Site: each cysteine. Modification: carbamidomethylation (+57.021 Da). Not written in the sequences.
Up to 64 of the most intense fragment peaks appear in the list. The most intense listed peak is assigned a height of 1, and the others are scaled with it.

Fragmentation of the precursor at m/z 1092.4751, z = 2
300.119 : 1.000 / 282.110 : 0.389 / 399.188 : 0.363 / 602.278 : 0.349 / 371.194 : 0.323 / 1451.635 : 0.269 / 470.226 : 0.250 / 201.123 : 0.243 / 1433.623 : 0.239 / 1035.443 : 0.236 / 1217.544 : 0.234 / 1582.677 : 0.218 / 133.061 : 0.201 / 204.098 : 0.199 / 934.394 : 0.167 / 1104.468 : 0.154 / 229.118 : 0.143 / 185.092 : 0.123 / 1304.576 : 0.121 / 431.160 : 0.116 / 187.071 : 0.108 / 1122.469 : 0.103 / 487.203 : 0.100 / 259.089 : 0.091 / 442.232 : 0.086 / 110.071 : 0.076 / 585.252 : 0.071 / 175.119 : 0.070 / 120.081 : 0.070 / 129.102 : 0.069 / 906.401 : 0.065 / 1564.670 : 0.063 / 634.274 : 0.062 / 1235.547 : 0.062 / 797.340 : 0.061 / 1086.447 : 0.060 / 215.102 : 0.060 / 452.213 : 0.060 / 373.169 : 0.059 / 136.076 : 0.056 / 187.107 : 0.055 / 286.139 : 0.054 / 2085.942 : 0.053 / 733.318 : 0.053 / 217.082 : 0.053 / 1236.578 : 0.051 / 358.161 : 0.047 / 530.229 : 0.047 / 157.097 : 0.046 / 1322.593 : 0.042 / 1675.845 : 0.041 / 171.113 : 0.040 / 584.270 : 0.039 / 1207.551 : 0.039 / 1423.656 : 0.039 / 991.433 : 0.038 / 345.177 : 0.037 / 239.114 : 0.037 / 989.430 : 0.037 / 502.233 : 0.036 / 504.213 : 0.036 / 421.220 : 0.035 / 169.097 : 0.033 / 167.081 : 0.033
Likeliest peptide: DIEEFYHTSISEMPSDVAN - secure
Mods: none | Chemical formula: C94H138N22O36S | Precursor mass error: -0.4 ppm | Measured neutral mass: 2182.936 Da | Termini: one end was not made by the enzyme | Residues whose order the peaks leave open: D1-I2, P14-V17
Fragment ions: [(110.071, "imm. H"), (120.081, "imm. F"), (133.061, "y1"), (136.076, "imm. Y"), (157.097, "int(PS-CO)"), (167.081, "int(PS-H2O)"), (171.113, "int(VA)"), (185.092, "int(PS)"), (187.071, "y2-NH3"), (187.107, "int(DV-CO)"), (201.123, "a2"), (204.098, "y2"), (215.102, "int(DV)"), (217.082, "int(SE)"), (229.118, "b2"), (239.114, "int(HT)"), (282.110, "int(PSD-H2O)"), (286.139, "y3-NH3"), (300.119, "int(PSD)"), (358.161, "b3"), (373.169, "int(SDVA)"), (399.188, "int(PSDV)"), (431.160, "int(MPSD)"), (470.226, "int(PSDVA)"), (487.203, "b4"), (584.270, "y6-H2O"), (585.252, "y6-NH3"), (602.278, "y6"), (634.274, "b5"), (733.318, "y7"), (797.340, "b6"), (906.401, "a7"), (934.394, "b7"), (1035.443, "b8"), (1104.468, "b9-H2O"), (1122.469, "b9"), (1217.544, "b10-H2O"), (1235.547, "b10"), (1304.576, "b11-H2O"), (1322.593, "b11"), (1433.623, "b12-H2O"), (1451.635, "b12"), (1564.670, "b13-H2O"), (1582.677, "b13")]

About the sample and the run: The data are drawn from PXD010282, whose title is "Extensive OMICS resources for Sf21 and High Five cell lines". The study's record names Spodoptera frugiperda and Trichoplusia ni. Protein cleavage by trypsin. Fragment peaks have been charge-reduced to 1+ wherever their charge could be determined.